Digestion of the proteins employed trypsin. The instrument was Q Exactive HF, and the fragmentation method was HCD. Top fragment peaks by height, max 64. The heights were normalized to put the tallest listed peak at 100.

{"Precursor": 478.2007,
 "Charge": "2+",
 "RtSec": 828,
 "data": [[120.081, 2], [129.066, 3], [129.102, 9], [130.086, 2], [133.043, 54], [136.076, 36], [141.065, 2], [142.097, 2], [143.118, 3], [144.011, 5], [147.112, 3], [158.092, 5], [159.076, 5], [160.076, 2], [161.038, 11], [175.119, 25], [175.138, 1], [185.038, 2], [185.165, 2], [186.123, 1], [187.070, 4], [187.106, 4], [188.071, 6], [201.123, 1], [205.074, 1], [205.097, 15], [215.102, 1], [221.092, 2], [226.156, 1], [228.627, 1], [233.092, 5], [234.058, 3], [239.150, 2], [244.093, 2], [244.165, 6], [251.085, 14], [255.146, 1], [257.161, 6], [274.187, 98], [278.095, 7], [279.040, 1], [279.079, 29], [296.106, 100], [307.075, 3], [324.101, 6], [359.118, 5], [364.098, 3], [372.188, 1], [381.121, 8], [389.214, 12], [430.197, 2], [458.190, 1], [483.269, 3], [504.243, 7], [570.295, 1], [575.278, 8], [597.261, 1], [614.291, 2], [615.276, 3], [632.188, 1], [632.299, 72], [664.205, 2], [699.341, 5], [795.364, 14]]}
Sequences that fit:
  C[+57.0215]YGADDVR - 0.99
Modified residues: carbamidomethylation on C1
Precursor error: +0.3 ppm
Bond coverage: 7 of 7
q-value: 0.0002
Order taken from the database: none
Peak assignments: 175.119 [y1] | 274.187 [y2] | 389.214 [y3] | 504.243 [y4] | 575.278 [y5] | 632.299 [y6] | 795.364 [y7] | 324.101 [b2] | 381.121 [b3] | 158.092 [y1-NH3] | 257.161 [y2-NH3] | 372.188 [y3-NH3] | 614.291 [y6-H2O] | 615.276 [y6-NH3] | 664.205 [b6-H2O] | 133.043 [a1] | 296.106 [a2] | 129.066 [int(GA)] | 159.076 [int(AD-CO)] | 187.070 [int(AD)] | 187.106 [int(DV-CO)] | 215.102 [int(DV)] | 221.092 [int(YG)] | 244.093 [int(GAD)] | 359.118 [int(GADD)] | 136.076 [imm. Y]